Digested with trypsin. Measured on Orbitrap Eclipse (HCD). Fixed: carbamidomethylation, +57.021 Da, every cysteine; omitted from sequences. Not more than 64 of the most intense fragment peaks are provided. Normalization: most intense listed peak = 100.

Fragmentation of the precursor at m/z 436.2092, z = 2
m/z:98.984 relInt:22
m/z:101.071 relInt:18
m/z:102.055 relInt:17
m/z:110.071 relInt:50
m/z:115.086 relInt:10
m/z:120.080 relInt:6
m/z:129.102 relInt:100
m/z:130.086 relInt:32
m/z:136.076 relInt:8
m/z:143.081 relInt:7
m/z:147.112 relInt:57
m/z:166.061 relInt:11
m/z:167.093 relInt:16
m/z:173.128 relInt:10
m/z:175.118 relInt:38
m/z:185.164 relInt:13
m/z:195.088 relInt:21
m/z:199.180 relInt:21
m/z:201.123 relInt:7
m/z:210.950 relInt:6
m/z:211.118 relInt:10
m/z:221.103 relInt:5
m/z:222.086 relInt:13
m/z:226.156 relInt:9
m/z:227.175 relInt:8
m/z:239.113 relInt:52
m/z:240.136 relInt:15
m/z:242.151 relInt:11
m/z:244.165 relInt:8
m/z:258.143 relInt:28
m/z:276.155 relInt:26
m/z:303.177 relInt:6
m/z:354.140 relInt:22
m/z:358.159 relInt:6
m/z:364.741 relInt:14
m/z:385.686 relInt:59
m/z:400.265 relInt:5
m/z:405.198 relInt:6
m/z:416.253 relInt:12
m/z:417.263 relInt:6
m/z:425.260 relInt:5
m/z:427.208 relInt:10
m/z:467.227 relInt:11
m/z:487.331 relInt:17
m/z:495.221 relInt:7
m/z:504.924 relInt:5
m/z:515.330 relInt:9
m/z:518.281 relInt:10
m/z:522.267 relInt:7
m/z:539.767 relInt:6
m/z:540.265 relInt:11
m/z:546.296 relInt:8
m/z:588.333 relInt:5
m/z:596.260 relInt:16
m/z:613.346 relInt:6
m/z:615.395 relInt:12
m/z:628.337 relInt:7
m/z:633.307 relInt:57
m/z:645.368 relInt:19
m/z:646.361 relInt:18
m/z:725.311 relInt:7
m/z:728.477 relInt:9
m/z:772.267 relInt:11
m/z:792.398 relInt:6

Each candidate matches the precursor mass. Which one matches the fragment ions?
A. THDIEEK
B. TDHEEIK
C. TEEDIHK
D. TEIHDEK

Choose A, THDIEEK. Series b and y, matched ions: 11 for A, 5 for B, 3 for C and 5 for D.

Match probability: 0.99
Fragment matches: 147.112 y1, 276.155 y2, 405.198 y3, 518.281 y4, 633.307 y5, 385.686 y6(2+), 239.113 b2, 354.140 b3, 467.227 b4, 596.260 b5, 725.311 b6, 129.102 y1-18, 130.086 y1-17, 258.143 y2-18, 221.103 b2-18, 211.118 a2, 427.208 p-18(2+), 358.159 internal DIE, 495.221 internal HDIE, 102.055 imm. E, 110.071 imm. H